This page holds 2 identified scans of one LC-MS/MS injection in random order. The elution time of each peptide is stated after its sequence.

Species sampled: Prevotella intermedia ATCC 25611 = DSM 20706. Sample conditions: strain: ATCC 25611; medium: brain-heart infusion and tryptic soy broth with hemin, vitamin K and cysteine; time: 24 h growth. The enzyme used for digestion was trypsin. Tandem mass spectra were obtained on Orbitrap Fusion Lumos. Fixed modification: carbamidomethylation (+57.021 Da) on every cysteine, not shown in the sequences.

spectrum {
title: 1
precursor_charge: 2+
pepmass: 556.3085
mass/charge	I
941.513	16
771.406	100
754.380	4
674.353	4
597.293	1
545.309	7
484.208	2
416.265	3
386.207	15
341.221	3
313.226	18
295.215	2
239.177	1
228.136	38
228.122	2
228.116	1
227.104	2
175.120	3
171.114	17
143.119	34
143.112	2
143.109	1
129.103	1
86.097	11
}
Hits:
  AVGIPEEQLR, probability 0.99
Labelled peaks: 86.097 L/I immonium, 143.119 a2, 171.114 b2, 175.120 y1, 227.104 int PE, 228.136 b3, 313.226 a4, 341.221 b4, 386.207 y6^2, 416.265 y3, 484.208 int PEEQ, 545.309 y4, 597.293 int PEEQL, 674.353 y5, 754.380 y6-NH3, 771.406 y6, 941.513 y8
Elution time: 31.7 minutes

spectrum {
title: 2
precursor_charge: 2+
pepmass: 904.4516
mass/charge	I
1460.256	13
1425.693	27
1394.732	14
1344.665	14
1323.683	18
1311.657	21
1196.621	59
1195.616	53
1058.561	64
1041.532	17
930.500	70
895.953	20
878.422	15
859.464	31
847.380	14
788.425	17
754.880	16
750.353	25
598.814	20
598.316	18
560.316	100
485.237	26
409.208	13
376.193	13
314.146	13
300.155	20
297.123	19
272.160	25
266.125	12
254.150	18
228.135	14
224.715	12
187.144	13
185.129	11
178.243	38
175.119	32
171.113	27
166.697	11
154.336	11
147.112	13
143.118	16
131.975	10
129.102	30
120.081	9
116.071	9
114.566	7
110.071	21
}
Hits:
  DAINAQHQAALDALNSR, probability 0.99
Labelled peaks: 110.071 H immonium, 175.119 y1, 185.129 int AI, 228.135 int IN, 266.125 int QH, 272.160 a3, 300.155 b3, 314.146 int NAQ, 376.193 y3, 485.237 b5, 560.316 y5, 598.316 y11^2, 598.814 y11^2+i, 750.353 b7, 754.880 y14^2, 788.425 y7, 859.464 y8, 878.422 b8, 895.953 precursor-NH3^2, 930.500 y9, 1041.532 y10-NH3, 1058.561 y10, 1195.616 y11, 1196.621 y11+i, 1323.683 y12, 1394.732 y13
Elution time: 32.3 minutes